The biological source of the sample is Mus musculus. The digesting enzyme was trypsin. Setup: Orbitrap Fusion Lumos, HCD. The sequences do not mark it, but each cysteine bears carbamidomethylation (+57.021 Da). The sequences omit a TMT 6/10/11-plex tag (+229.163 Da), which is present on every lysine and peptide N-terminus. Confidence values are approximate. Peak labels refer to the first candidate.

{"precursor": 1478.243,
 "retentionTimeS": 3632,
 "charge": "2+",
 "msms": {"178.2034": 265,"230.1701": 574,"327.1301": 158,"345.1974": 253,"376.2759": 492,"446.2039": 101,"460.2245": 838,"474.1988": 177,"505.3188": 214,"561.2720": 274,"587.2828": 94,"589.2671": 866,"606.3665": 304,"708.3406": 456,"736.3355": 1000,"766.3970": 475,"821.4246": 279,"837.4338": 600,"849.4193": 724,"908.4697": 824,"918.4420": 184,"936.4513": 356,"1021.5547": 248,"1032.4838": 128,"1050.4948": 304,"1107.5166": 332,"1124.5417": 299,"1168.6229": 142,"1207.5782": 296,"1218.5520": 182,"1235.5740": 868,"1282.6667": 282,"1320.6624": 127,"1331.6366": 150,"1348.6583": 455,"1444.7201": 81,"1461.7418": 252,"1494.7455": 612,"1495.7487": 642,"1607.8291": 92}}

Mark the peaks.
736.3355 b4
1235.5740 b9
589.2671 b3
460.2245 b2
908.4697 y6
849.4193 b5
1495.7487 y11 iso1
1494.7455 y11
837.4338 y5
230.1701 whole tag
376.2759 y1
766.3970 y4
708.3406 a4
1348.6583 b10
936.4513 b6
1107.5166 b8
606.3665 y3
1050.4948 b7
1207.5782 a9
1282.6667 y9
821.4246 a5
561.2720 a3
345.1974 b1
1461.7418 b11
1021.5547 y7
505.3188 y2
918.4420 b6-H2O
1218.5520 b9-NH3
474.1988 PDNF internal
327.1301 PDN internal
1331.6366 b10-NH3
1168.6229 y8
1032.4838 b7-H2O
1320.6624 a10
587.2828 PDNFI internal
1607.8291 y12
1444.7201 b11-NH3

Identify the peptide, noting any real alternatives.
* DDEFLSNGQLLPDNFIAACTEK 99%